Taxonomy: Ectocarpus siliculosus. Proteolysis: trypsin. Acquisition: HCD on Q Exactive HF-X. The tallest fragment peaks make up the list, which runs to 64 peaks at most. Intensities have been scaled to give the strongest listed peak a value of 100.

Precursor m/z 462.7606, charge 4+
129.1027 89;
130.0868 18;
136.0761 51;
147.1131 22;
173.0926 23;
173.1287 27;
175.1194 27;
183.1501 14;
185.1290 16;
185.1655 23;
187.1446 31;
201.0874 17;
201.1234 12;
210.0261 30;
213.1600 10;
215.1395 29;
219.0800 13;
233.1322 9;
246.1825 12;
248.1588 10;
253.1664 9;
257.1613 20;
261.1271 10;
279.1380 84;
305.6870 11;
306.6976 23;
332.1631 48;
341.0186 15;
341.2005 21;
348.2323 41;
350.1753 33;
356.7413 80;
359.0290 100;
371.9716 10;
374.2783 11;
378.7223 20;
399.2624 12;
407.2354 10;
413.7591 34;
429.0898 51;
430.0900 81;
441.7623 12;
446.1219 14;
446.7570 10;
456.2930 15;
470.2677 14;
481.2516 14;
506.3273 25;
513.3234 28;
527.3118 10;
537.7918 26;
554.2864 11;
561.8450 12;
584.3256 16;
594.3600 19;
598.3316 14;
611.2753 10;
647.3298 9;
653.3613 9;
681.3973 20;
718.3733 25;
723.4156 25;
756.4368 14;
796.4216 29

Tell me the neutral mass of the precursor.
In daltons, 1847.013, from (m/z − 1.00728) × 4.

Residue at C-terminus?
K, that is, lysine.

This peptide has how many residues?
16 amino acid residues.

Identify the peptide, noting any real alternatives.
- LRKDPLESIDSGYKVK [confident]

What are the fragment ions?
129.10 is y1-H2O, 130.09 is y1-NH3, 136.08 is immonium Y, 147.11 is y1, 246.18 is y2, 248.16 is b4-H2O++, 253.17 is b2-NH3, 257.16 is b4++, 305.69 is b5++, 341.20 is y6++, 374.28 is y3, 470.27 is b8++, 513.32 is b4, 554.29 is y10-H2O++, 584.33 is b10++, 594.36 is y5, 681.40 is y6, 796.42 is y7

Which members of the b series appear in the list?
b4, b5, b8 and b10.

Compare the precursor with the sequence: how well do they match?
Theoretical m/z 462.7611; mass error -1.1 ppm.

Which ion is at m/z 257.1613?
What appears at m/z 257.1613 is b4++, namely the first 4 residues (LRKD), charge 2+.

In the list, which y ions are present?
y1, y2, y3, y5, y6 and y7.